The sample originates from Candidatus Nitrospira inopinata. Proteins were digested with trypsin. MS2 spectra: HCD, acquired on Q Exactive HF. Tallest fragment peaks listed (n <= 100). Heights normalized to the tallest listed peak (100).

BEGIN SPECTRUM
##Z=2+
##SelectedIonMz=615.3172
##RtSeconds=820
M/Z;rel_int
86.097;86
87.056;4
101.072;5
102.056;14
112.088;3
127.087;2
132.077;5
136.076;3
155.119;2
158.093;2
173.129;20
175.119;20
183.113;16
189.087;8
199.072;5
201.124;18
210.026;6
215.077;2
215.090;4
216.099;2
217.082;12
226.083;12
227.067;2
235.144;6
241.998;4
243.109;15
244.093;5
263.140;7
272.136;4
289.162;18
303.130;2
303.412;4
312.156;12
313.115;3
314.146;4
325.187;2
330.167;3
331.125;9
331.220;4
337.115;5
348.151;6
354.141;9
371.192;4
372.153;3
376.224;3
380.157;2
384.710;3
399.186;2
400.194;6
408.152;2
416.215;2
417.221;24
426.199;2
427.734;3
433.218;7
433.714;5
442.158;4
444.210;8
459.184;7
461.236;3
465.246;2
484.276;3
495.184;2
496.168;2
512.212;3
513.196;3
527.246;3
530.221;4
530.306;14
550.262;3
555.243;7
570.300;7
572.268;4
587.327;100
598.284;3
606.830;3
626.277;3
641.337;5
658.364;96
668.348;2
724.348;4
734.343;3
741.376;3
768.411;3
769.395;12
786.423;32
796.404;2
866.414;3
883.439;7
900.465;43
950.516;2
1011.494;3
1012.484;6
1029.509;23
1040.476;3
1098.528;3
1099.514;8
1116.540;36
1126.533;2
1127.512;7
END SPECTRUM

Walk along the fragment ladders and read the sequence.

The neutral mass calculated from the precursor m/z 615.3172 and charge 2+ is 1228.620 Da.

For the y series, read from the C-terminus and start from water plus a proton (19.018):
y1 175.119: +156.101 = R
y2 289.162: +114.043 = N
y3 417.221: +128.059 = Q
y4 530.306: +113.085 = L/I
y5 587.327: +57.021 = G
y6 658.364: +71.037 = A
y7 786.423: +128.059 = Q
y8 900.465: +114.042 = N
y9 1029.509: +129.044 = E
y10 1116.540: +87.031 = S
End of the y ladder to MH+: 113.09 = L/I

b series, reading in from the N-terminus, initial value a proton (1.007):
b2 201.124: +200.117 = a gap (could be L/I + S, or T + V, in either order)
b3 330.167: +129.043 = E
b4 444.210: +114.043 = N
b5 572.268: +128.058 = Q

The matched sequence, ISENQAGLQNR, has a theoretical mass of 1228.616 Da. Caveat: nothing in these steps tells L from I.

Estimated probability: 0.99
Peaks accounted for: 587.327: y5, 658.364: y6, 86.097: imm(L/I), 900.465: y8, 1116.540: y10, 786.423: y7, 417.221: y3, 1029.509: y9, 175.119: y1, 173.129: a2, 201.124: b2, 289.162: y2, 183.113: b2-18, 243.109: int. NQ, 102.056: imm(E), 530.306: y4, 312.156: b3-18, 769.395: y7-17, 217.082: int. SE, 226.083: int. EN-18, 331.125: int. SEN, 354.141: int. ENQ-18, 1099.514: y10-17, 444.210: b4, 189.087: int. SE-28, 570.300: y5-17, 883.439: y8-17, 459.184: int. SENQ, 555.243: b5-17, 1012.484: y9-17, 400.194: y3-17, 244.093: int. EN, 199.072: int. SE-18, 641.337: y6-17, 101.072: imm(Q), 272.136: y2-17, 87.056: imm(N), 314.146: int. NQA, 572.268: b5, 550.262: y10-17(2+), 372.153: int. ENQ, 1011.494: y9-18, 1098.528: y10-18, 112.088: imm(R-17), 330.167: b3, 313.115: int. SEN-18, 626.277: b6-17, 216.099: int. EN-28, 426.199: b4-18, 416.215: a4, 158.093: y1-17